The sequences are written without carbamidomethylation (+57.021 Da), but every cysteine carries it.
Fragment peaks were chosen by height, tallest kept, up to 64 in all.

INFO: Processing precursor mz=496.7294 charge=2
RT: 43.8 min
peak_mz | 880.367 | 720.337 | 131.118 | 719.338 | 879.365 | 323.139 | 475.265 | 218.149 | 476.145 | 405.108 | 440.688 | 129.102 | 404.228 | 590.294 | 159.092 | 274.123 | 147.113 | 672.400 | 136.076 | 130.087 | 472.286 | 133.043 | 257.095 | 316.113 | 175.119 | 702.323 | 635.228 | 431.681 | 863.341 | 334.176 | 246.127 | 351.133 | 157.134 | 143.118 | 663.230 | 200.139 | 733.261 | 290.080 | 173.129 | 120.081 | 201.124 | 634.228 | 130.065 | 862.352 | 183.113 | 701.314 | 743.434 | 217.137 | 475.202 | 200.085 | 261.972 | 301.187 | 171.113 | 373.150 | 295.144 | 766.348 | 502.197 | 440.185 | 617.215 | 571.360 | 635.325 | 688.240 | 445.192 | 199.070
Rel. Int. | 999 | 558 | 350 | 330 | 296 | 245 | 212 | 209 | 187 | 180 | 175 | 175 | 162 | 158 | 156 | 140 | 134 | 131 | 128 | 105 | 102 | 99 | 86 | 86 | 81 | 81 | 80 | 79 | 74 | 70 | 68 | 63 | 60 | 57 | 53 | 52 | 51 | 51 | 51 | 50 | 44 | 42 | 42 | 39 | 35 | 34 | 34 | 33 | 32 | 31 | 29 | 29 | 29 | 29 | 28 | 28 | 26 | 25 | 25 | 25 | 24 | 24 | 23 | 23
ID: ICEDAWAK
Confidence: 0.99
Mods: only the fixed ones | Elemental formula: C43H65N11O14S | Calculated monoisotopic mass: 991.4433 Da | Share of listed intensity explained: 40% | Protein's organism: Drosophila melanogaster | Order not shown by the fragments: none
Peaks accounted for: y1-H2O 129.102; y1-NH3 130.087; imm(C(cam)) 133.043; y1 147.113; imm(W) 159.092; y2-H2O 200.139; y2-NH3 201.124; y2 218.149; a2 246.127; b2 274.123; int EDA 316.113; int DAW 373.150; y3 404.228; int CED 405.108; y7^2 440.185; y4 475.265; int CEDA 476.145; y5 590.294; y6 719.338; y7 879.365

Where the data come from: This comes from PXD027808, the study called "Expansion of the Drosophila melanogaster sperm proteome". The sample under study is from Drosophila melanogaster. Experimental condition: strain: w1118; material: sperm from seminal vesicles; time: 7 days old; medium: cornmeal medium. The peptides come from proteins digested with trypsin. Acquired on Q Exactive.